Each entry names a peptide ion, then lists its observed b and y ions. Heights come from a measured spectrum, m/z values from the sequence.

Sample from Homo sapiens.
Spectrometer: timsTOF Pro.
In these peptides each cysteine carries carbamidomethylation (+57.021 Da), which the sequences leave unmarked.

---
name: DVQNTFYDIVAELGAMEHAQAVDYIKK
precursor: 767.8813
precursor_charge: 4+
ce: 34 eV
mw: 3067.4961
mz: [343.161,558.252,705.320,716.866,780.896,837.438,983.411,987.012,1101.067,1195.563]
intensity: [10,24,56,83,100,58,46,88,84,25]
label: ["b3","b5","b6","y12++","y14++","y15++","b8","y18++","y20++","b10"]

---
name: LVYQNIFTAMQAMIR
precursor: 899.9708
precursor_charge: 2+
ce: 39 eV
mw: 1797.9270
mz: [213.160,288.203,376.223,419.243,490.281,504.282,618.325,618.339,731.409,749.380,820.417,878.477,921.464,1068.533,1181.602,1181.617,1295.660,1309.661,1380.698,1423.719,1511.739,1586.782,1624.823,1685.850]
intensity: [44,9,49,31,41,47,90,38,41,36,81,62,97,100,41,67,68,28,18,45,42,38,70,10]
label: ["b2","y2","b3","y3","y4","b4","b5","y5","b6","y6","y7","b7","y8","y9","b10","y10","y11","b11","b12","y12","b13","y13","b14","y14"]

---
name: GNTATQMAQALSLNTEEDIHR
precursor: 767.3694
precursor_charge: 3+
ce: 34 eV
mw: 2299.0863
mz: [312.178,344.156,399.691,425.262,445.204,450.215,507.236,540.289,563.778,573.263,607.294,663.836,669.331,699.355,704.303,763.384,798.374,798.902,864.423,899.422,928.452,974.436,978.976,1013.465,1014.494,1065.018,1087.520,1126.549,1213.581,1326.665,1397.702,1525.760]
intensity: [50,58,52,64,49,100,64,54,43,25,59,33,57,36,73,37,61,69,53,10,67,9,54,23,55,44,43,46,50,29,24,12]
label: ["y2","b4","y6++","y3","b5","y7++","y8++","y4","y9++","b6","y10++","y11++","y5","y12++","b7","y13++","y6","y14++","y15++","y7","y16++","b10","y17++","y8","y18++","y19++","b11","y9","y10","y11","y12","y13"]

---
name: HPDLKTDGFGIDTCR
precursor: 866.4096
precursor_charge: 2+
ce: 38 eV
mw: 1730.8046
mz: [350.146,721.330,868.398,925.420,1141.494,1382.673]
intensity: [93,82,100,55,91,25]
label: ["b3","y6","y7","y8","y10","y12"]

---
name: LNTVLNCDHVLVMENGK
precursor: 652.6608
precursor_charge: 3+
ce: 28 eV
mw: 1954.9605
mz: [428.250,578.260,764.866,814.400,815.408,864.924]
intensity: [61,40,44,91,100,58]
label: ["b4","y5","y13++","y14++","b7","y15++"]

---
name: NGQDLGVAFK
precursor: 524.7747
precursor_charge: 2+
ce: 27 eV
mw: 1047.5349
mz: [294.181,300.130,365.218,415.157,464.287,521.308,528.241,634.392,684.331,749.419,877.478,934.499]
intensity: [42,41,69,20,21,100,90,44,19,81,64,50]
label: ["y2","b3","y3","b4","y4","y5","b5","y6","b7","y7","y8","y9"]

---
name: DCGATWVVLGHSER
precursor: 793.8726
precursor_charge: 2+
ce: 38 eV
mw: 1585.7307
mz: [276.065,304.162,333.086,391.194,404.123,505.171,528.253,585.274,691.250,698.358,790.319,797.426,889.387,896.495,1002.471,1059.493,1082.574,1183.622,1196.552,1254.659,1283.584,1311.680,1412.626]
intensity: [8,19,31,39,35,56,39,100,28,79,10,79,19,60,20,12,47,56,10,8,6,17,6]
label: ["b2","y2","b3","y3","b4","b5","y4","y5","b6","y6","b7","y7","b8","y8","b9","b10","y9","y10","b11","y11","b12","y12","b13"]

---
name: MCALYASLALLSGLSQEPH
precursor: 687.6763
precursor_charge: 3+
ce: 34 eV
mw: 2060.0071
mz: [253.130,382.172,597.263,767.368,797.332,854.400,910.416,967.484,981.453,1080.568,1094.537,1151.605]
intensity: [98,100,81,100,71,52,21,21,96,75,21,42]
label: ["y2","y3","y5","y7","b7","y8","b8","y9","b9","y10","b10","y11"]

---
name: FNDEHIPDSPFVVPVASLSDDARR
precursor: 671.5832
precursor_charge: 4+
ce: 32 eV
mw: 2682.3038
mz: [495.752,528.225,576.751,593.812,643.247,643.347,650.286,692.881,756.331,858.457,1021.039,1055.443,1299.564,1497.701]
intensity: [89,66,98,100,23,54,72,15,49,24,83,39,26,48]
label: ["y9++","b9++","b10++","y11++","b5","y12++","b11++","y13++","b6","y16++","y19++","b9","b11","b13"]